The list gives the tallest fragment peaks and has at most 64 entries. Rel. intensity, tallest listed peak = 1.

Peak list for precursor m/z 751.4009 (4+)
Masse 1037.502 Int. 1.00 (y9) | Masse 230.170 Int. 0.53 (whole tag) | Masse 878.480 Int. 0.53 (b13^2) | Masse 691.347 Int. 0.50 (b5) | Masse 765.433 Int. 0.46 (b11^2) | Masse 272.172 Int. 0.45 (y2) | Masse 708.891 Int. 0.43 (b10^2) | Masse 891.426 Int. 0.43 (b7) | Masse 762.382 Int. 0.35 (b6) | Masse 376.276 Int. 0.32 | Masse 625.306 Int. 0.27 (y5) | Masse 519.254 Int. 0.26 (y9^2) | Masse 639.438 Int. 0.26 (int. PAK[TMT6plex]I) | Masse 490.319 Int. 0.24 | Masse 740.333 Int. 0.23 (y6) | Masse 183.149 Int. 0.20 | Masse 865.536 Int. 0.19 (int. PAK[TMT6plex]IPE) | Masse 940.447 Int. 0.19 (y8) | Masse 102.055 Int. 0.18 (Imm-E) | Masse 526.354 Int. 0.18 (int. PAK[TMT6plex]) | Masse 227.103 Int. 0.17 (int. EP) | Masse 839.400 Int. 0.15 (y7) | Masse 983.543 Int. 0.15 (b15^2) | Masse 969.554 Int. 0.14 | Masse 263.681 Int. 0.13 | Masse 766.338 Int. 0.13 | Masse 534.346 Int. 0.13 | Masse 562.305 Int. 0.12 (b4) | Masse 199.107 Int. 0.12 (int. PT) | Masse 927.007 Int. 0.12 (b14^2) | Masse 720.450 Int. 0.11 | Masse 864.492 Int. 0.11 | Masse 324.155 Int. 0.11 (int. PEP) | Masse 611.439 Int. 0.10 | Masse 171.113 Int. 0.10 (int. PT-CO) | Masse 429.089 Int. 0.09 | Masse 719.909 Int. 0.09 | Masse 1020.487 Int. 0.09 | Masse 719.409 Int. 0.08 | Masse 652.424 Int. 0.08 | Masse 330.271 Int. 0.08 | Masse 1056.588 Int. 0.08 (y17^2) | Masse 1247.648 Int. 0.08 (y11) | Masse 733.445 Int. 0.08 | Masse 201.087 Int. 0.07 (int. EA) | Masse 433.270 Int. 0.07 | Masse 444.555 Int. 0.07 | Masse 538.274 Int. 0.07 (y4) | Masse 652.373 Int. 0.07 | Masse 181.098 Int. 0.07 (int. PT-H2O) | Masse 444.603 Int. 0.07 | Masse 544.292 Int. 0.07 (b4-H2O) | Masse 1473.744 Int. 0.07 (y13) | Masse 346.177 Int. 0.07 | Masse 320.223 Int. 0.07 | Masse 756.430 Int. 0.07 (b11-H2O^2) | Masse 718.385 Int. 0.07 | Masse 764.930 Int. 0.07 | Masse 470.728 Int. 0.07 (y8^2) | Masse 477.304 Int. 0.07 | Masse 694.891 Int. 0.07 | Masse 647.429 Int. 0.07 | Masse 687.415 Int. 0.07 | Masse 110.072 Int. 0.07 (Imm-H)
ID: [TMT6plex]-GSSTEAEPAK[TMT6plex]IPEPIPTVDSHEPR, probability 99%
Formula: C125[13C]8H214N32[15N]2O44 | Error: -0.6 ppm | Matched intensity: 73% | Bond coverage: 15 of 23 | Observed mass: 3001.574 Da | Order taken from the database: G1-T4, P8-K10, P12-E13, H21-E22, P23-R24

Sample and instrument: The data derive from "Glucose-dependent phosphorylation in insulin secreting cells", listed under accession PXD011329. This one is from Rattus norvegicus. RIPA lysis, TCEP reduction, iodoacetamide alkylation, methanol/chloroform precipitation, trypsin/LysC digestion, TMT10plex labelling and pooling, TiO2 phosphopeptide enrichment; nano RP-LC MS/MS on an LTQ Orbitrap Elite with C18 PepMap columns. Conditions of this sample: strain: INS-1E; material: cell lysate; medium: Krebs-Ringer bicarbonate HEPES buffer; multiplexed conditions: high glucose 16.7 mM and low glucose 2.5 mM at 5, 30 and 60 min. Enzymatic digestion was performed using trypsin. The measurements were made on LTQ Orbitrap Elite.